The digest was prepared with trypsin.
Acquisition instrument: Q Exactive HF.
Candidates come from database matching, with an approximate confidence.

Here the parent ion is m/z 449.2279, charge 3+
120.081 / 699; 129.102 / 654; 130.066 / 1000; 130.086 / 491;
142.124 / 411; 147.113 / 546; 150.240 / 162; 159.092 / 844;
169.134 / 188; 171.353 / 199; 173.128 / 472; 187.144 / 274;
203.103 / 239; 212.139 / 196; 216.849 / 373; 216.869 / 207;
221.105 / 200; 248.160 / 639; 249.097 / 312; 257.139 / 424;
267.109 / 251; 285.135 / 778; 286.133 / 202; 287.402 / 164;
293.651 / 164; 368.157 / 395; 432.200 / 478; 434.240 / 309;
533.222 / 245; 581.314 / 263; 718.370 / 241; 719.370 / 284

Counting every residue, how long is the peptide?
The peptide has 10 residues.

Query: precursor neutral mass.
It comes to 1344.662 Da, via (m/z − 1.00728) × 3.

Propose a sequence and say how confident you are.
LTEHFHFWTK
Posterior probability: 0.99

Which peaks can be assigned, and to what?
159.092 (W immonium); 120.081 (F immonium); 129.102 (y1-H2O); 248.160 (y2); 147.113 (y1); 130.086 (y1-NH3); 432.200 (FHF internal); 368.157 (TEH internal); 434.240 (y3); 187.144 (a2); 581.314 (y4); 718.370 (y5)

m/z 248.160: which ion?
The peak at m/z 248.160 comes from y2, that is, the last 2 residues (TK), charge 1+.